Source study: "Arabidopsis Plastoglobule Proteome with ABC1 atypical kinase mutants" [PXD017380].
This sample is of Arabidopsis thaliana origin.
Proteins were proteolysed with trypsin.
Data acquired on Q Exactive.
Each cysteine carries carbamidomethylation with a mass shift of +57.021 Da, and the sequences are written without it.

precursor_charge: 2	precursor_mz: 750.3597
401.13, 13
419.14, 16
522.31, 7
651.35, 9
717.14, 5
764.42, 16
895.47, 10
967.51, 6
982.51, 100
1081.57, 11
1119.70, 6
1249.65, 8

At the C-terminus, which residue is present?
Residue: arginine (R).

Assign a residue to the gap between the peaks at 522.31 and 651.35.
The match is glutamate (E): gap 129.04, residue mass 129.04.

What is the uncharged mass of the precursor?
It comes to 1498.705 Da, via (m/z − 1.00728) × 2.

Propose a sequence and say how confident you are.
1. SDDTVSMIEAYLR [99%]

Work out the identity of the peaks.
- y4, 522.31
- y5, 651.35
- y6, 764.42
- y7, 895.47
- y8, 982.51
- y9, 1081.57
- b4, 419.14
- b4-H2O, 401.13

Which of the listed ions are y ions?
y4, y5, y6, y7, y8 and y9.

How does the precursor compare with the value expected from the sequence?
The deviation from the calculated m/z of 750.3560 is +5.0 ppm.

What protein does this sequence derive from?
Aconitate hydratase 1 (ACO1, Q42560), residues 330 to 342.

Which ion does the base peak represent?
The peak at m/z 982.51 belongs to y8, i.e. the last 8 residues (SMIEAYLR), charge 1+.